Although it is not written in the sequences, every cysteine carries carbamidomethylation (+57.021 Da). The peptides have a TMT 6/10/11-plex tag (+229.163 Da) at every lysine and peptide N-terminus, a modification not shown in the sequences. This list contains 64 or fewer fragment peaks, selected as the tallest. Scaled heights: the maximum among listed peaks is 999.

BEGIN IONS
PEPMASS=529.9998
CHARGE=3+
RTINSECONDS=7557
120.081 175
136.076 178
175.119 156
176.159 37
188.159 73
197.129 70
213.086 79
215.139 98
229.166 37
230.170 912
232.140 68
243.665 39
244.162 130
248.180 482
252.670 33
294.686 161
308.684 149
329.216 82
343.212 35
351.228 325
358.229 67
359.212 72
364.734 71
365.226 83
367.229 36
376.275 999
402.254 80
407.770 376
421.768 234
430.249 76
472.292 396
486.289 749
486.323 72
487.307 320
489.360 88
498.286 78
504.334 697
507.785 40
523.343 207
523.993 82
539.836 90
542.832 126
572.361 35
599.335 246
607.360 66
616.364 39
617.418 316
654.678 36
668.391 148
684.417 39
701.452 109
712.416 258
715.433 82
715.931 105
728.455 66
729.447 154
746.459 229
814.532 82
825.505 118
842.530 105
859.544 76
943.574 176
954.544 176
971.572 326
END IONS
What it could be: {"RETLLEIQK": 0.99}
Chemical formula: C65[13C]8H128N16[15N]2O20; Error: +0.9 ppm; Precursor neutral mass: 1586.978 Da; Order not fixed by the main ion series: R1-T3
Explained peaks: 376.275 (y1); 504.334 (y2); 252.670 (y2++); 617.418 (y3); 746.459 (y4); 859.544 (y5); 616.364 (b3); 308.684 (b3++); 729.447 (b4); 365.226 (b4++); 842.530 (b5); 421.768 (b5++); 971.572 (b6); 486.289 (b6++); 542.832 (b7++); 486.323 (y2-H2O); 487.307 (y2-NH3); 728.455 (y4-H2O); 498.286 (b2-NH3); 599.335 (b3-NH3); 712.416 (b4-NH3); 825.505 (b5-NH3); 954.544 (b6-NH3); 701.452 (a4); 814.532 (a5); 943.574 (a6); 523.993 (prec-H2O+++); 197.129 (int. TL-H2O); 215.139 (int. TL); 230.170 (intact tag)

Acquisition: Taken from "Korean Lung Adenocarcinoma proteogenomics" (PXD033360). The sample was prepared from Homo sapiens. Sample conditions: material: lung tissue; clinical group: never-smoker lung adenocarcinoma without EGFR or ALK alteration; extract: tryptic peptides, high-pH reversed-phase fraction, global proteome; fraction: 22. Protease: trypsin. The mass spectrometer used was Q Exactive, with HCD as the fragmentation method.